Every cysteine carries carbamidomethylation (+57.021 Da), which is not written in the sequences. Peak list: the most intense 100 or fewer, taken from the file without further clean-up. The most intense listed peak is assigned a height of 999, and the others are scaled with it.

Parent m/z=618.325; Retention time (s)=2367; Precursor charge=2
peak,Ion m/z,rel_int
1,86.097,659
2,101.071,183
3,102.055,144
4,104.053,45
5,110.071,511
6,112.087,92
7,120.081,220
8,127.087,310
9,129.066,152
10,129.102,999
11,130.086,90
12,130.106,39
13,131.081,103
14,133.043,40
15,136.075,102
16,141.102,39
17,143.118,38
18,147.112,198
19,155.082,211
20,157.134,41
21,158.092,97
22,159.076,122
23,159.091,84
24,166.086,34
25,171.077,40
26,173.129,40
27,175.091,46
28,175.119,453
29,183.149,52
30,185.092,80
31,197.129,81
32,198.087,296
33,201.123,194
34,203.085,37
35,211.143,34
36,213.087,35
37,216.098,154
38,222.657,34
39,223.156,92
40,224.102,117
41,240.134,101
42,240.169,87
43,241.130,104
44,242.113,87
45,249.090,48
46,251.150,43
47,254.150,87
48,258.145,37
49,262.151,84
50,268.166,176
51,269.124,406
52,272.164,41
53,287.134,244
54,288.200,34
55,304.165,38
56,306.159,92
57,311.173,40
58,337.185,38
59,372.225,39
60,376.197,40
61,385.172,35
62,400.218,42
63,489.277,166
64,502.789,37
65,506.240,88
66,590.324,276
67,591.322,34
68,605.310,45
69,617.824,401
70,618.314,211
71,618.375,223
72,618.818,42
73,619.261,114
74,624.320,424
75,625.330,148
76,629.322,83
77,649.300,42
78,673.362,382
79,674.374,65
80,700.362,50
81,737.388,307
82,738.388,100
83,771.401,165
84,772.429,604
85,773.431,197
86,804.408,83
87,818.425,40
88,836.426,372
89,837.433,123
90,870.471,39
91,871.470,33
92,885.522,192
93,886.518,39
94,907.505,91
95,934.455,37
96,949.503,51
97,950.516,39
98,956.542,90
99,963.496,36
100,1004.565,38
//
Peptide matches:
- GASAIVM[Oxidation]TGGLSR (almost certain)
Modified residues: oxidation on M7; Share of listed intensity explained: 39%; Cleavages seen: 8 of 12; Stretches of unproven order: G1-A2, V6-M7, G9-L11
What each peak is:
86.10,imm. L/I
101.07,a2
104.05,imm. M
112.09,imm. R-17
129.07,b2
158.09,y1-17
175.12,y1
198.09,b3-18
216.10,b3
240.13,int. GLS-18
258.15,int. GLS
262.15,y2
269.12,b4-18
287.13,b4
372.23,a5
400.22,b5
489.28,y5
590.32,y6
591.32,y6 isotope
673.36,y7-64
772.43,y8-64
773.43,y8-64 isotope
818.43,y8-18
836.43,y8
837.43,y8 isotope
949.50,y9

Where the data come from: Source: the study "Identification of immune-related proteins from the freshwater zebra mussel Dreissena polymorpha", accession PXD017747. Organism of origin: Dreissena polymorpha. Peptides were generated by digestion with trypsin. Acquisition was done on Q Exactive HF.